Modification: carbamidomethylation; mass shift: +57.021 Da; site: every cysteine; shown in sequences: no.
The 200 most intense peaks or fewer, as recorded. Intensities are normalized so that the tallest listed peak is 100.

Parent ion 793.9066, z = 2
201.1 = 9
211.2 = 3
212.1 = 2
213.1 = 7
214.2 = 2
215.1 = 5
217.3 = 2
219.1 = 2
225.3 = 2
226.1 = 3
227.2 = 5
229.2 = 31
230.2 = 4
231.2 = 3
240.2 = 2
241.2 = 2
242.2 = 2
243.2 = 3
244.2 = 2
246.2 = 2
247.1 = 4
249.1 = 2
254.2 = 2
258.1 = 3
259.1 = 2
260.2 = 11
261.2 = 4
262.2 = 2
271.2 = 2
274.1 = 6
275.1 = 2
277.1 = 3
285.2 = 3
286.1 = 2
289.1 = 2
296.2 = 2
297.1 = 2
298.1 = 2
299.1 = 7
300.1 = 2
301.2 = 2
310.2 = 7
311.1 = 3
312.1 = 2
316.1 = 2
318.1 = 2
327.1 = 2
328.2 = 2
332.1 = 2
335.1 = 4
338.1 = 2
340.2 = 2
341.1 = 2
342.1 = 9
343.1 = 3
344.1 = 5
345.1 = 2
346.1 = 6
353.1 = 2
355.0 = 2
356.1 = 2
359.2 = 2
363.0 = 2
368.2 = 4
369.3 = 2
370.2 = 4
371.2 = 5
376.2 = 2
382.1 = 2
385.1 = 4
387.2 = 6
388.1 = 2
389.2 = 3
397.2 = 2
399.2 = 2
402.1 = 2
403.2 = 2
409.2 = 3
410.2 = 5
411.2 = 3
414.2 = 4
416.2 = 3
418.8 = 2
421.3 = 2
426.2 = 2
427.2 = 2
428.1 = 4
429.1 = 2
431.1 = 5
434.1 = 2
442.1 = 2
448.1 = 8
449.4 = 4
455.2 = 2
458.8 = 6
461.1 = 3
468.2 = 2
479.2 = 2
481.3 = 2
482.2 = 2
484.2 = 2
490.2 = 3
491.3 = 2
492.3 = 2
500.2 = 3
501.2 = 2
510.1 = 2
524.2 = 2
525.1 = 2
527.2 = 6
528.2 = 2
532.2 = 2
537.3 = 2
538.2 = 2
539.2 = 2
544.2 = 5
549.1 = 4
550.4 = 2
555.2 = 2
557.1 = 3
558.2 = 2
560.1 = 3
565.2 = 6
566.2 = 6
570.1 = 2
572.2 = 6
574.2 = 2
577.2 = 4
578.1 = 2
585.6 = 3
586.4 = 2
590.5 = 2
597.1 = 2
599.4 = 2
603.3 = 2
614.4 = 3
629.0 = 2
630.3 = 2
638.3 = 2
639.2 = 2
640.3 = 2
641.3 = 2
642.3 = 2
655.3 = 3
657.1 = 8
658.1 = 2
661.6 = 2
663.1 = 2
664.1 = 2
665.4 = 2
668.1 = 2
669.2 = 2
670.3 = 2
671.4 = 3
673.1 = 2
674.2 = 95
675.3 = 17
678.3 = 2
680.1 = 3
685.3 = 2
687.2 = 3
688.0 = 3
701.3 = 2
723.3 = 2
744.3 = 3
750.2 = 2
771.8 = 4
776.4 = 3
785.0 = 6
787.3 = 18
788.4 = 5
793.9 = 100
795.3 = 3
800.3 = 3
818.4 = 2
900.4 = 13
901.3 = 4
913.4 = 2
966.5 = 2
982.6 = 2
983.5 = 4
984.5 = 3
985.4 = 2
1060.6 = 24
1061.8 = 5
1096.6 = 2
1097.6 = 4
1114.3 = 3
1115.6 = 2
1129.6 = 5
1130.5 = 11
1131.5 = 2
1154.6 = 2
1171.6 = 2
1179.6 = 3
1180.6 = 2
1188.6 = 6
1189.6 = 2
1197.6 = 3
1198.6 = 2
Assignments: a(2) = 201.1, b(2) = 229.2, y(2)-NH3 = 318.1, y(2) = 335.1, b(3) = 342.1, a(4) = 371.2, b(4) = 399.2, y(3)-NH3 = 431.1, y(3) = 448.1, b(5) = 527.2, b(5) 13C = 528.2, y(4) = 577.2, y(5)-NH3 = 657.1, y(5)-NH3 13C = 658.1, b(6)-H2O = 669.2, y(5) = 674.2, y(5) 13C = 675.3, b(6) = 687.2, y(6) = 787.3, y(6) 13C = 788.4, b(7) = 800.3, y(7) = 900.4, y(7) 13C = 901.3, b(8) = 913.4, y(8) = 1060.6, y(9) = 1188.6, y(9) 13C = 1189.6
Proposed peptides: {"VEIGQCLIPELCR": "99%"}
Modifications: only the fixed ones | Elemental formula: C67H115N19O21S2 | Calculated monoisotopic mass: 1585.7956 Da | Precursor error: +1.9 ppm | Explained intensity: 33% | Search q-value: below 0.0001 | From protein: SPbeta prophage-derived uncharacterized HTH-type transcriptional regulator YopS (yopS, O34766) | Location: 4-16 | Measured neutral mass: 1585.799 Da

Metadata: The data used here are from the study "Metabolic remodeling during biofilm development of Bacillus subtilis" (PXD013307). The biological source of the sample is Bacillus subtilis subsp. subtilis NCIB 3610 = ATCC 6051 = DSM 10. Recorded for this sample: strain: NCIB 3610; material: pellicle biofilm cells; time: 28 h. Protein digestion was performed with trypsin. Fragmentation was carried out by HCD. Fragment tolerance: 0.5 m/z.